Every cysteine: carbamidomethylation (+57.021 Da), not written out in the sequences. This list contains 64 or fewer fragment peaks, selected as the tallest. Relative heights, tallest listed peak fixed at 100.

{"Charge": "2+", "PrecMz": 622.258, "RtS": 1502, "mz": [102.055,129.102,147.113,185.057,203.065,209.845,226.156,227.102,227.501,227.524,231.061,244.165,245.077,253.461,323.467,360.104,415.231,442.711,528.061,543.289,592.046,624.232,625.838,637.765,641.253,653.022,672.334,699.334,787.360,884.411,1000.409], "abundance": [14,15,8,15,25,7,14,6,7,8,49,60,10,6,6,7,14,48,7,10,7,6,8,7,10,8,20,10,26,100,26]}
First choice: DDEPDEQGNPK (confidence 0.99)
Modified residues: none; Elemental formula: C49H74N14O24; Calculated monoisotopic mass: 1242.5000 Da; Intensity explained: 77%; Backbone bonds with an ion: 8 of 10; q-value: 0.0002; Observed mass: 1242.501 Da; Specificity: one end was not made by the enzyme
Annotated peaks: 147.113: y1+, 244.165: y2+, 415.231: y4+, 543.289: y5+, 672.334: y6+, 787.360: y7+, 884.411: y8+, 442.711: y8++, 231.061: b2+, 360.104: b3+, 129.102: y1-H2O+, 226.156: y2-H2O+, 203.065: a2+, 227.102: internal-EP, 245.077: internal-DE, 641.253: internal-PDEQGN, 102.055: imm. E

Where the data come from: This sample is of Saccharomyces cerevisiae origin. The study asks how assembly of respiratory complex IV and ATP synthase (complex V) is coordinated in yeast mitochondria, identifying the protein Mra1 as a brake on complex IV assembly. Mitochondria from wild-type and knockout yeast were analysed by complexome profiling (blue-native gel slices) and by differential label-free proteomics of triplicate mitochondrial preparations. Recorded for this sample: material: mitochondria. Enzyme: trypsin. Spectra were acquired on Orbitrap Exploris 480.